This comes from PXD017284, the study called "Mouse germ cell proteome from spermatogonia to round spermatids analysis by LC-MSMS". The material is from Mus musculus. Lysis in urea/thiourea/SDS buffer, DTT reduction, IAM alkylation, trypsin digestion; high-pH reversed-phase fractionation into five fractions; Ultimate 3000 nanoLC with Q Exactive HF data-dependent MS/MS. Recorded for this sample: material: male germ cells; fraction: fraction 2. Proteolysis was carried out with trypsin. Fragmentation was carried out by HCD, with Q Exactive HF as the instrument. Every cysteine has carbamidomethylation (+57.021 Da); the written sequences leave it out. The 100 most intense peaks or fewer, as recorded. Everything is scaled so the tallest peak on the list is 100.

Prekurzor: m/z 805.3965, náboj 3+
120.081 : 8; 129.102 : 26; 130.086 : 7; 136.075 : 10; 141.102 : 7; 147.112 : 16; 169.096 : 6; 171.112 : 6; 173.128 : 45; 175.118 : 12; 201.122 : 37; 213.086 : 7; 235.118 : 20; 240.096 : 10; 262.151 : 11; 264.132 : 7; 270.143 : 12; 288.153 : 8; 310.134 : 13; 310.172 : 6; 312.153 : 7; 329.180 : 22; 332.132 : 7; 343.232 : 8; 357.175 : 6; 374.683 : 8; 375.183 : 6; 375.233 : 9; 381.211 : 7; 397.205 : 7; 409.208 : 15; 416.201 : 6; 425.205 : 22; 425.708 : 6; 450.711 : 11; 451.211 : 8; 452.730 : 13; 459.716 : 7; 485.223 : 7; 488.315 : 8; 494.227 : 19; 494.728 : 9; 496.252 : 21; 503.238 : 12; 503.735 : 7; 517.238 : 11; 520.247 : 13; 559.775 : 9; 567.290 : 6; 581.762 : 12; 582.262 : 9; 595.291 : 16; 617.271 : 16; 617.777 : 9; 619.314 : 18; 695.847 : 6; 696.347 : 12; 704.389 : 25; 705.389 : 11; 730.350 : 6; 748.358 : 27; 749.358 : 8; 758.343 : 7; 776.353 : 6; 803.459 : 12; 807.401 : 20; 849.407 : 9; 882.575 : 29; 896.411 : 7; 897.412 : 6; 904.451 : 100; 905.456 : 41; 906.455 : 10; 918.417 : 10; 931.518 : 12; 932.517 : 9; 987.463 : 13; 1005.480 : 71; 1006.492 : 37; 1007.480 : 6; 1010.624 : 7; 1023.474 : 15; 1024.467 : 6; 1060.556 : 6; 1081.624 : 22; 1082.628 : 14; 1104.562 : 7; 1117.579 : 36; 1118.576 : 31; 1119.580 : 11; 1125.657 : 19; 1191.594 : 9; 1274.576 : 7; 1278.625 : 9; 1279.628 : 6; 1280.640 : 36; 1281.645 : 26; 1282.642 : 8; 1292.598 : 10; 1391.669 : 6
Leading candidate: HPDAVVETSSLSSVTPPDVWYK - high
Chemical formula: C109H164N26O36
Theoretical neutral mass: 2413.1802 Da
Bond coverage: 14 of 21
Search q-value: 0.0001
Protein match: Protein strawberry notch homolog 1 (Sbno1, Q689Z5)
Location: 254-275
Neutral mass: 2413.168 Da
Residues the ladder does not order: H1-P2, D3-V5, V14-T15, P17-V19
Interpreted peaks:
904.451,y7
905.456,y7 M+1
748.358,b7
129.102,y1-H2O
425.205,b8²⁺
496.252,y3
807.401,y6
235.118,b2
619.314,b6
147.112,y1
409.208,PPDV internal
1023.474,b10
520.247,b5
452.730,y7²⁺
696.347,b14-H2O²⁺
270.143,SSL-H2O internal
503.238,b10-H2O²⁺
918.417,b9-H2O
1292.598,b13-H2O
906.455,y7 M+2
136.075,immonium Y
849.407,b8
1278.625,y11
559.775,b11-H2O²⁺
1191.594,y10
288.153,SSL internal
374.683,b7²⁺
749.358,b7 M+1
312.153,PDV internal
213.086,PD internal
130.086,y1-NH3
459.716,b9-H2O²⁺
332.132,b3-H2O
758.343,PPDVWY internal
1104.562,y9
310.172,y2
171.112,AV internal
730.350,b7-H2O
416.201,b8-H2O²⁺
1279.628,y11 M+1
375.183,SSLS internal
425.708,b8²⁺ M+1
1391.669,b14-H2O
Apparently also in the isolation window: SLQYGEQVSEILSR (2+, m/z 804.91): y1 175.118, b2 201.122, y2 262.151, b3 329.180, y3 375.233, y4 488.315, y6 704.389, y7 803.459, y8 931.518, y9 1060.556, y10 1117.579, y11 1280.640